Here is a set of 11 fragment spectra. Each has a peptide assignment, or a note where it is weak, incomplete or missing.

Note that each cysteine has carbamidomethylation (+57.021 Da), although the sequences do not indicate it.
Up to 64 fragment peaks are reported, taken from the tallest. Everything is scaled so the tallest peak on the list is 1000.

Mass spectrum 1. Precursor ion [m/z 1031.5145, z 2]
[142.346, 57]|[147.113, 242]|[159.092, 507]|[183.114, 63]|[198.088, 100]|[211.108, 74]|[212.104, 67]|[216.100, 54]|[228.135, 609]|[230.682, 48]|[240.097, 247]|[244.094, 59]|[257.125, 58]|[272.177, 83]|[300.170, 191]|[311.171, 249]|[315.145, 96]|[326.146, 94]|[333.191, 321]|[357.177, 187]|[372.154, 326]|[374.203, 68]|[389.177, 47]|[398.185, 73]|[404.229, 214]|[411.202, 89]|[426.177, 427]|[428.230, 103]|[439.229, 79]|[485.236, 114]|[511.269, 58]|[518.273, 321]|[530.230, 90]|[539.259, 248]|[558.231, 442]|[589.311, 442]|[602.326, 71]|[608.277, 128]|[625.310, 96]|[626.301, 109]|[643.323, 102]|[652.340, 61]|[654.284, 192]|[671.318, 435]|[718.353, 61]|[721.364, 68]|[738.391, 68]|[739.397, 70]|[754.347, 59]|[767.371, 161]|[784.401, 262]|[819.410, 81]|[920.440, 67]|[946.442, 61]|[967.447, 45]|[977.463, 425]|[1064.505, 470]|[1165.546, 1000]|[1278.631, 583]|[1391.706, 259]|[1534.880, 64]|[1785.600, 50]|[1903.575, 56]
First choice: INT[Formyl]QWLLTSGTTEANAWK (high, 85%)
Modifications: formylation on T3 | Calculated monoisotopic mass: 2061.0167 Da | Source protein: Streptavidin (P22629) | Order taken from the database: I1-N2
Labelled peaks:
y1 147.113
y2 333.191
y3 404.229
y4 518.273
y5 589.311
y6 718.353
y7 819.410
y8 920.440
y9 977.463
y10 1064.505
y11 1165.546
y12 1278.631
y13 1391.706
b2 228.135
b3 357.177
b4 485.236
b5 671.318
b6 784.401
b2-17 211.108
b5-17 654.284
b6-17 767.371
a5 643.323
int(NT[Formyl]-28) 216.100
int(NT[Formyl]) 244.094
int(ANA) 257.125
int(WL-28) 272.177
int(WL) 300.170
int(QW) 315.145
int(NT[Formyl]Q) 372.154
int(QWL) 428.230
int(NT[Formyl]QW) 558.231
imm W 159.092

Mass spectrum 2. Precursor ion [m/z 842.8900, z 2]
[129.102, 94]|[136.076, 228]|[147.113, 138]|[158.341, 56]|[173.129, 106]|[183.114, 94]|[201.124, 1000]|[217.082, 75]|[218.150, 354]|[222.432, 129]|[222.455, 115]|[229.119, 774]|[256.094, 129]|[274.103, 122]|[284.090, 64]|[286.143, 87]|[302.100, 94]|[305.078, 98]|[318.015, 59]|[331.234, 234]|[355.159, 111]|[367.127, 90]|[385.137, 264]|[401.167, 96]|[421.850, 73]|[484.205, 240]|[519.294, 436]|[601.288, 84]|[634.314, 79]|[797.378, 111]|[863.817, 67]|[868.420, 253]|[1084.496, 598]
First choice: VEGDTVSEAYDGMIAK (very high, 99%)
Modifications: none | Calculated monoisotopic mass: 1683.7662 Da | Source protein: Uncharacterized protein (SMACR_01282, A0A8S8ZXI4) | Order taken from the database: V1-E2, T5-V6, S7-E8, G12-M13
Labelled peaks:
y1 147.113
y2 218.150
y3 331.234
y5 519.294
y6 634.314
y7 797.378
y8 868.420
y10 1084.496
b2 229.119
b3 286.143
b4 401.167
b6 601.288
y1-18 129.102
b5-18 484.205
a2 201.124
int(DT) 217.082
int(GDT-18) 256.094
int(GDT) 274.103
int(EGD-18) 284.090
int(EGD) 302.100
imm Y 136.076

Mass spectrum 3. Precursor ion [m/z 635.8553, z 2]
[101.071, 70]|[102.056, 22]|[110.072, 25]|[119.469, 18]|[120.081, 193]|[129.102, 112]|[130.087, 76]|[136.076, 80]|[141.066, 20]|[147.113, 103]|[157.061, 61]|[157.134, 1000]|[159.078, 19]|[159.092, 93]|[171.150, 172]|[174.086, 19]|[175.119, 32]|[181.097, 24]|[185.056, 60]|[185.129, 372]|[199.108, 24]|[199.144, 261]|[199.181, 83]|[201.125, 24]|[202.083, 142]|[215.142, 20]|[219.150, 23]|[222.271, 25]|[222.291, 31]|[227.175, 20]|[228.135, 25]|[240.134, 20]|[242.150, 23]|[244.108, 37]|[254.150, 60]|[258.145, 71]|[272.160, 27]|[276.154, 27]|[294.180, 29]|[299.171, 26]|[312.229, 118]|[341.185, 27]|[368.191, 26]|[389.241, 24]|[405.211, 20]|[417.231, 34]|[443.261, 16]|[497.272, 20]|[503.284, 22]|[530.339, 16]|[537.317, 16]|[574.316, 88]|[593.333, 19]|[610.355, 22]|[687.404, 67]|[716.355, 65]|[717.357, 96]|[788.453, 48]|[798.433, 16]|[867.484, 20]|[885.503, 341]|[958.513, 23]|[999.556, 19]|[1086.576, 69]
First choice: AISNPTLANIEK (very high, 99%)
Modifications: none | Calculated monoisotopic mass: 1269.6929 Da | Source protein: Cytochrome c oxidase polypeptide V (SMACR_04172, A0A8S8ZIF7) | Order taken from the database: A1-I2
Labelled peaks:
y1 147.113
y2 276.154
y3 389.241
y4 503.284
y5 574.316
y6 687.404
y7 788.453
y8 885.503
y8^2+ 443.261
y9 999.556
y10 1086.576
b2 185.129
b3 272.160
y1-18 129.102
y1-17 130.087
y2-18 258.145
y8-18 867.484
b3-18 254.150
b4-18 368.191
a2 157.134
int(SN-28) 174.086
int(PT-18) 181.097
int(PT) 199.108
int(IS) 201.125
int(SN) 202.083
int(NI) 228.135
int(LAN) 299.171
int(PTLAN) 497.272
int(PTLANI) 610.355
imm E 102.056

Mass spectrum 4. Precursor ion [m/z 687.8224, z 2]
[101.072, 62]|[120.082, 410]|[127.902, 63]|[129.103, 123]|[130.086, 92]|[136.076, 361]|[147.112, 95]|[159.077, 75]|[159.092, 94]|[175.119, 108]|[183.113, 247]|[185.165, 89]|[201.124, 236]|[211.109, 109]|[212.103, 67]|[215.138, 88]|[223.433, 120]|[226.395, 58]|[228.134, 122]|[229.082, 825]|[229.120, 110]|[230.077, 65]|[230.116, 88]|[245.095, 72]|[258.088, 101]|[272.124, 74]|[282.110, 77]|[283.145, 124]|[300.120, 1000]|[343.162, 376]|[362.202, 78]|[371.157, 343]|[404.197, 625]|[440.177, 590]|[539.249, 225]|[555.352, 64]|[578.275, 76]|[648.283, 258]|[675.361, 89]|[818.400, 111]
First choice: [Formyl]-EAAASVVAPM[Oxidation]PCK (high, 90%)
Modifications: formylation on the N-terminus and oxidation on M10 | Calculated monoisotopic mass: 1373.6319 Da | Source protein: Uncharacterized protein (SMACR_01282, A0A8S8ZXI4) | Order taken from the database: E1-A2, S5-A8, P9-M10, P11-C12
Labelled peaks:
y1 147.112
y3 404.197
y5 648.283
b2 229.082
b3 300.120
b4 371.157
y1-18 129.103
y1-17 130.086
b3-18 282.110
b5-18 440.177
b6-18 539.249
a3 272.124
a4 343.162
int(AS) 159.077
int(AAS-18) 212.103
int(AAS) 230.116
int(PM[Oxidation]) 245.095

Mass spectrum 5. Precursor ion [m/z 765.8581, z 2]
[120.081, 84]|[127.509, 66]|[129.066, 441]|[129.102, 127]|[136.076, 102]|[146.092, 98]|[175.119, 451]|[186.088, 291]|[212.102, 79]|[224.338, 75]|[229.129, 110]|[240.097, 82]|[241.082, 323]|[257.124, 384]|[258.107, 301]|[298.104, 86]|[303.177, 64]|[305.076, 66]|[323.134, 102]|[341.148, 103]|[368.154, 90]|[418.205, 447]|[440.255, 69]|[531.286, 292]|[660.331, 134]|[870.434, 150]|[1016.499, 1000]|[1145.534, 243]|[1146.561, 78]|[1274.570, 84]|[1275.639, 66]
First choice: AGQEEGAT[Formyl]VEIGGER (high, 85%)
Modifications: formylation on T8 | Calculated monoisotopic mass: 1529.6958 Da | Source protein: Aldehyde dehydrogenase (SMACR_08869, A0A8S8ZEQ2) | Order taken from the database: A1-G2, G6-V9, G12-E14
Labelled peaks:
y1 175.119
y4 418.205
y5 531.286
y6 660.331
y10 1016.499
y11 1145.534
y12 1274.570
b2 129.066
b3 257.124
y8-18 870.434
b3-17 240.097
b4-18 368.154
a3 229.129
int(GQ) 186.088
int(QE) 258.107

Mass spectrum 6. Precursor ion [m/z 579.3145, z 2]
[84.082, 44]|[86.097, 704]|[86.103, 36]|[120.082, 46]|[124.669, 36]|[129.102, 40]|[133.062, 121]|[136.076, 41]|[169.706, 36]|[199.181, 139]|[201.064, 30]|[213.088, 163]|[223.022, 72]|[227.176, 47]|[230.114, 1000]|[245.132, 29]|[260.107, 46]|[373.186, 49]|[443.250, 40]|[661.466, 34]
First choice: LLSELMQIPN (moderate, 75%)
Labelled peaks:
y1 133.062
y2 230.114
b2 227.176
b4 443.250
y2-17 213.088
a2 199.181
int(LM) 245.132
int(MQ) 260.107
imm L/I 86.097

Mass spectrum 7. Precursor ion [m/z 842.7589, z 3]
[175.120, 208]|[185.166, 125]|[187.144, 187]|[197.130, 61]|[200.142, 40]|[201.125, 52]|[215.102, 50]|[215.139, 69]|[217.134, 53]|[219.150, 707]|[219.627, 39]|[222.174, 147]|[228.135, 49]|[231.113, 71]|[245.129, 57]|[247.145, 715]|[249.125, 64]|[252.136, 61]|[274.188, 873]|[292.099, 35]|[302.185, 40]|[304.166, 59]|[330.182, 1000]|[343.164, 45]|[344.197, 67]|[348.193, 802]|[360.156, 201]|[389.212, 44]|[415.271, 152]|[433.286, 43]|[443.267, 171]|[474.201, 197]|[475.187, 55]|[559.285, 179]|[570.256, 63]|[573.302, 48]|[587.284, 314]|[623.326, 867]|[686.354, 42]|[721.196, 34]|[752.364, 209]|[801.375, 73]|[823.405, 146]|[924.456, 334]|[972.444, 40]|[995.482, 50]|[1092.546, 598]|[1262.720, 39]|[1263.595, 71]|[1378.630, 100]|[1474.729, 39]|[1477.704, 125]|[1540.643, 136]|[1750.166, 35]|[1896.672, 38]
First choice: VFTLPFDNIVDGNPATAEPHDVR via the M+2 peak (very high, 98%)
Modifications: none | Calculated monoisotopic mass: 2523.2394 Da | Source protein: Frg1 protein (SMACR_05801, A0A8S8ZMY1) | Order taken from the database: V1-F2, L4-I9, G12-N13, P19-H20
Labelled peaks:
y1 175.120
y2 274.188
y3 389.212
y5 623.326
y6 752.364
y7 823.405
y8 924.456
y9 995.482
y10 1092.546
y12 1263.595
y13 1378.630
y14 1477.704
b2 247.145
b3 348.193
b3-18 330.182
b4-18 443.267
a2 219.150
int(TL-28) 187.144
int(TL-18) 197.130
int(NI-28) 200.142
int(VD) 215.102
int(TL) 215.139
int(PF-28) 217.134
int(NI) 228.135
int(FT-18) 231.113
int(PF) 245.129
int(FT) 249.125
int(DNI) 343.164
int(PFD) 360.156
int(PFDN) 474.201
int(PFDNI) 587.284
int(PFDNIV) 686.354

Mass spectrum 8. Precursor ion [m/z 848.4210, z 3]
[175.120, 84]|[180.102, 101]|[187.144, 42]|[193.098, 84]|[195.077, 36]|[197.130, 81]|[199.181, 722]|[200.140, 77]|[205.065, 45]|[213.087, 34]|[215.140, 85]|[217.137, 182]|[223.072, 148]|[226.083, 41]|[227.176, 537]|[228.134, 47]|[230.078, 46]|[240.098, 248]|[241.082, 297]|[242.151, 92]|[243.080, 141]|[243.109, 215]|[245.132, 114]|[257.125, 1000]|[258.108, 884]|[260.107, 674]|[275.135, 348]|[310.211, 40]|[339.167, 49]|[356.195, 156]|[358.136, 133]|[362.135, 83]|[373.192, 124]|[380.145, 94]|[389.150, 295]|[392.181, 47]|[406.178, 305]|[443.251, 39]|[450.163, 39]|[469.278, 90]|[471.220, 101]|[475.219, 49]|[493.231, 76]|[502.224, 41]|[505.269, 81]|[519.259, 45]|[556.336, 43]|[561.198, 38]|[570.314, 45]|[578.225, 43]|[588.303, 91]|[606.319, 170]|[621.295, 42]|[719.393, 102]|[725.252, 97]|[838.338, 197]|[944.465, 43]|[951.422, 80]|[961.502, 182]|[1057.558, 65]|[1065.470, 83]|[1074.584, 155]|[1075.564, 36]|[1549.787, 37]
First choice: LLYDTLQNILM[Oxidation]GYDNQIIMQQ (high, 90%)
Modifications: oxidation on M11 | Calculated monoisotopic mass: 2542.2447 Da | Source protein: Biotin carboxylase (SMACR_09567, A0A8S8ZG96) | Order taken from the database: Y3-D4, Q7-N8, L10-I17
Labelled peaks:
y2 275.135
y3 406.178
y4 519.259
b2 227.176
b4 505.269
b5 606.319
b6 719.393
b8 961.502
b9 1074.584
y2-18 257.125
y2-17 258.108
y3-17 389.150
y4-17 502.224
b5-18 588.303
b8-17 944.465
b9-17 1057.558
a2 199.181
int(TL-28) 187.144
int(TL-18) 197.130
int(NI-28) 200.140
int(M[Oxidation]G) 205.065
int(TL) 215.140
int(IM-28) 217.137
int(NI) 228.134
int(DN) 230.078
int(LQ) 242.151
int(QN) 243.109
int(IM) 245.132
int(MQ) 260.107
int(LQN) 356.195
int(DNQ) 358.136
int(YDT-18) 362.135
int(IMQ) 373.192
int(YDT) 380.145
int(LYD) 392.181
int(GYDN) 450.163
int(LQNI) 469.278
int(DNQI) 471.220
int(LYDT) 493.231

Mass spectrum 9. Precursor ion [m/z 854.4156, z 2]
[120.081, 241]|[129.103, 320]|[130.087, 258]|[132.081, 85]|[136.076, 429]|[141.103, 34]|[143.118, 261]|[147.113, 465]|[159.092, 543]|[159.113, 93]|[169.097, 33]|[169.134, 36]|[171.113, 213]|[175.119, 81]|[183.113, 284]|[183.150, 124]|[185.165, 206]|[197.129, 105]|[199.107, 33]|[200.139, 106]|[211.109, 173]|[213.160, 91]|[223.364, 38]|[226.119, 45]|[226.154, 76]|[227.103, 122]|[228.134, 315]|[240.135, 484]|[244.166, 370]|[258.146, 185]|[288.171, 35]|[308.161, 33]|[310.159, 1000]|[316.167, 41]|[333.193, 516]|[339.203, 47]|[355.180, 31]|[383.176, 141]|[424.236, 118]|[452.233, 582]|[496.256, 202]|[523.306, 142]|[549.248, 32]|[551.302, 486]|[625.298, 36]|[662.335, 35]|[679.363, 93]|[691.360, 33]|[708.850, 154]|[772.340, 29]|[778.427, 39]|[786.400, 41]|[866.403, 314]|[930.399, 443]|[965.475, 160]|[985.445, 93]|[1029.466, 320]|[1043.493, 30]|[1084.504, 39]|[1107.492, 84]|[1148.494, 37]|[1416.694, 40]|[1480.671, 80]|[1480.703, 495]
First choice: LNPK[Biotin]VGTM[Oxidation]EYWK (high, 90%)
Modifications: biotinylation on K4 and oxidation on M8 | Calculated monoisotopic mass: 1706.8160 Da | Source protein: LDB19 N-terminal domain-containing protein (SMACR_07873, A0A8S8ZGZ6) | Order taken from the database: L1-N2, P3-K4, G6-T7
Labelled peaks:
y1 147.113
y2 333.193
y3 496.256
y4 625.298
y5 772.340
y7 930.399
y8 1029.466
y10 1480.703
b2 228.134
b4 679.363
b5 778.427
y1-18 129.103
y1-17 130.087
y2-17 316.167
y7-64 866.403
y8-64 965.475
y10-64 1416.694
b2-17 211.109
b3-17 308.161
b4-17 662.335
a2 200.139
int(VGT-18) 240.135
int(VGT) 258.146
int(PK[Biotin]V) 551.302
imm Y 136.076
imm W 159.092

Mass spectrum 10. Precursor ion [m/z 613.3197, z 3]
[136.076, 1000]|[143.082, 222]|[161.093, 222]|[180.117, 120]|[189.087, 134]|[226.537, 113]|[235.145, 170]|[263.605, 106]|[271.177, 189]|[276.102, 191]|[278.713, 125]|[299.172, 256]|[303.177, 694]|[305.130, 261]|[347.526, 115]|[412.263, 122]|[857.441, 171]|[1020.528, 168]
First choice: unidentified

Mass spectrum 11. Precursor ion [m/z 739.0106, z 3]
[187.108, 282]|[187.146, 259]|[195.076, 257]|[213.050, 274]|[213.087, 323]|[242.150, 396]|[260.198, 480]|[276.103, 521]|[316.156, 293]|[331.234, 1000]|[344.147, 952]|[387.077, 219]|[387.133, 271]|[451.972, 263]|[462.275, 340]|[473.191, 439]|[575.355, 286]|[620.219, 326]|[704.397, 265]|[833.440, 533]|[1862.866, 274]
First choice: [Formyl]-SDLEM[Oxidation]QYETLQEELMALK (high, 90%)
Modifications: formylation on the N-terminus and oxidation on M5 | Calculated monoisotopic mass: 2214.0072 Da | Source protein: Keratin, type I cytoskeletal 9 (KRT9, P35527) | Order taken from the database: S1-L3, Q6-Q11, L17-K18
Labelled peaks:
y2 260.198
y3 331.234
y4 462.275
y5 575.355
y6 704.397
y7 833.440
b3 344.147
b4 473.191
b5 620.219
b2-18 213.050
a3 316.156
int(LQ) 242.150
int(M[Oxidation]Q) 276.103

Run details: The sample was sourced from Sordaria macrospora. The peptides result from digestion with trypsin. Data acquired on Q Exactive HF. Charge deconvolution was applied to those fragments whose charge was readable.